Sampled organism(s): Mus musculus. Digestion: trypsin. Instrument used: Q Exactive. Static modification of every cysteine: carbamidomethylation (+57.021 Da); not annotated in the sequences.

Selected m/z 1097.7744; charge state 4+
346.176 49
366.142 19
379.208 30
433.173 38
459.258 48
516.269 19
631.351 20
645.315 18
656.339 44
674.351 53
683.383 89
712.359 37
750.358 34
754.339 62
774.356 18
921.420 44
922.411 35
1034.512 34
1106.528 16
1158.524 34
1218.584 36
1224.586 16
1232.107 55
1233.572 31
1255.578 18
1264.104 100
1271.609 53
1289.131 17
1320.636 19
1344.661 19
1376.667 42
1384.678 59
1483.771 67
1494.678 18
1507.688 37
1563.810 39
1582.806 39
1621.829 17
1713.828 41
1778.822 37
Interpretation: TPFITNPGYDTENGIQLPGTTHQQPSVGQQM[Oxidation]IFEEHGFR [fairly confident]
PTMs: oxidation on M31
Chemical formula: C193H287N53O63S
Calculated mass: 4387.0604 Da
Error: +1.8 ppm
Explained intensity: 49%
From protein: Fibronectin (Fn1, P11276)
Location: 2110-2148
Observed mass: 4387.068 Da
Order taken from the database: T1-F3, T5-N6, P7-D10, T11-G14, P18-V27, G28-M31, G37-R39
Peak annotations:
| m/z | ion |
|---|---|
| 379.208 | y3 |
| 516.269 | y4 |
| 645.315 | y5 |
| 774.356 | y6 |
| 921.420 | y7 |
| 1034.512 | y8 |
| 1494.678 | y12 |
| 1264.104 | y22²⁺ |
| 1320.636 | y23²⁺ |
| 1384.678 | y24²⁺ |
| 346.176 | b3 |
| 459.258 | b4 |
| 674.351 | b6 |
| 1106.528 | b10 |
| 1507.688 | b14 |
| 1713.828 | y15-CH4SO |
| 1255.578 | y22-NH3²⁺ |
| 656.339 | b6-H2O |
| 1233.572 | b23-NH3²⁺ |
| 433.173 | internal PGYD |